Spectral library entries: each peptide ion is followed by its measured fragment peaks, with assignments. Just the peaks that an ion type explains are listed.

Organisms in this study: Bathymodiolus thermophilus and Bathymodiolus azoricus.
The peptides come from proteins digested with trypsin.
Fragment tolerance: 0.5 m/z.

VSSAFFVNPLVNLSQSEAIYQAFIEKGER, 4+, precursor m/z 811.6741
492.2	6	b5
695.0	41	y18(3+)
738.5	21	b14(2+)
777.4	16	y13(2+)
798.2	29	y21(3+)
835.2	6	b8-17
846.0	5	b16(2+)
852.4	9	b8
885.1	25	y15(2+)
918.4	21	y24(3+)
928.7	100	y16(2+)
967.2	12	y25(3+)
985.2	12	y17(2+)
1032.9	9	y18-18(2+)
1042.1	39	y18(2+)
1091.8	19	y19(2+)
1196.6	7	y21(2+)
1275.5	8	b12
Confidence in the match: 0.99

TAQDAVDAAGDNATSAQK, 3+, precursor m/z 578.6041
422.2	54	b9(2+)
433.3	99	y4
446.6	54	y9(2+)
534.5	100	y5
535.5	31	y5 iso1
586.3	37	b6
601.0	74	b13(2+)
772.3	39	b8
843.4	29	b9
891.3	42	y9
Confidence in the match: 0.99

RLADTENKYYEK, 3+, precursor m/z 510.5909
341.2	3	b3
423.1	33	y6(2+)
456.3	58	b4
457.3	10	b4 iso1
487.3	2	y7(2+)
538.0	100	y8(2+)
557.4	4	b5
602.3	13	y4
603.4	4	y4 iso1
686.4	18	b6
730.4	2	y5
800.4	5	b7
801.5	2	b7 iso1
844.3	4	y6
Confidence in the match: 0.99

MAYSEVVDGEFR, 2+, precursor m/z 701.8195
322.4	26	y2
508.4	52	y4
564.2	16	b5-18
582.2	25	b5
600.9	23	y10(2+)
623.3	100	y5
663.2	20	b6-18
681.2	53	b6
722.3	85	y6
762.4	8	b7-18
780.3	40	b7
821.5	80	y7
895.2	39	b8
950.3	28	y8
1037.4	41	y9
1200.5	32	y10
1228.3	11	b11
Confidence in the match: 0.99

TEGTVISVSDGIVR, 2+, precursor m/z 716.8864
444.4	22	y4
470.2	20	b5-18
488.4	8	b5
559.3	18	y5
583.3	30	b6-18
601.4	25	b6
646.4	65	y6
670.4	7	b7-18
688.3	13	b7
708.0	62	prec-18(2+)
745.4	24	y7
769.4	17	b8-18
787.3	9	b8
832.5	100	y8
945.5	85	y9
989.4	7	b10
1044.6	23	y10
1202.7	17	y12
1258.6	6	b13
Confidence in the match: 0.99